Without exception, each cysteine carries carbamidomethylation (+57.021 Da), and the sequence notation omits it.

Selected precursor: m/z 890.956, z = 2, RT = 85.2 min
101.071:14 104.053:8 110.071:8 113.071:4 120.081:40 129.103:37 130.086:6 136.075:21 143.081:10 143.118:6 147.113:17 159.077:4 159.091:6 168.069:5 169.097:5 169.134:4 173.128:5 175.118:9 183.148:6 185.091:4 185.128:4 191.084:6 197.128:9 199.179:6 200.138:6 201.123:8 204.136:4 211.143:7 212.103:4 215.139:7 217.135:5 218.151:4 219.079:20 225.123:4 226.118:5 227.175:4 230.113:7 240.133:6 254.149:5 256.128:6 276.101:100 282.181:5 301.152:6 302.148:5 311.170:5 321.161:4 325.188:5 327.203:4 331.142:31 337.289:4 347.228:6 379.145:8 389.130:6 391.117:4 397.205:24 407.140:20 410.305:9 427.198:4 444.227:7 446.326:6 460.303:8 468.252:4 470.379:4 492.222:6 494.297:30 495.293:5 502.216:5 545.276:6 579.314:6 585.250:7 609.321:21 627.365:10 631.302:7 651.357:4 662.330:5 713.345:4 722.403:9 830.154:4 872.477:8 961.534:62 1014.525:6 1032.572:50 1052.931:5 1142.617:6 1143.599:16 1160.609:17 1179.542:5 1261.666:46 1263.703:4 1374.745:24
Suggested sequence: SMGMLTQAAPALDFSLK
Confidence: 0.99
Bonds covered: 11 of 16
Source protein: Nicotinate-nucleotide pyrophosphorylase [carboxylating] (QPRT, Q15274)
Organism: Homo sapiens
Neutral mass: 1779.897 Da
Residues whose order the peaks leave open: S1-M2, T6-Q7, A9-A11, S15-L16
What each peak is: 147.113: y1, 347.228: y3, 494.297: y4, 609.321: y5, 722.403: y6, 961.534: y9, 1032.572: y10, 1261.666: y12, 1374.745: y13, 219.079: b2, 276.101: b3, 407.140: b4, 129.103: y1-H2O, 130.086: y1-NH3, 872.477: y8-H2O, 1142.617: y11-H2O, 1143.599: y11-NH3, 389.130: b4-H2O, 502.216: b5-H2O, 191.084: a2, 379.145: a4, 143.081: int. AA, 169.097: int. AP, 173.128: int. SL-CO, 185.128: int. AL, 197.128: int. LT-H2O, 201.123: int. SL, 212.103: int. TQ-H2O, 215.139: int. LT, 230.113: int. TQ, 240.133: int. AAP, 282.181: int. PAL, 301.152: int. TQA, 311.170: int. AAPA, 397.205: int. PALD, 101.071: immonium Q, 104.053: immonium M, 120.081: immonium F

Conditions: Organism(s): Homo sapiens. The sample: material: liver tissue; method: LC-MS/MS, Q Exactive HF. Precursors were fragmented using HCD.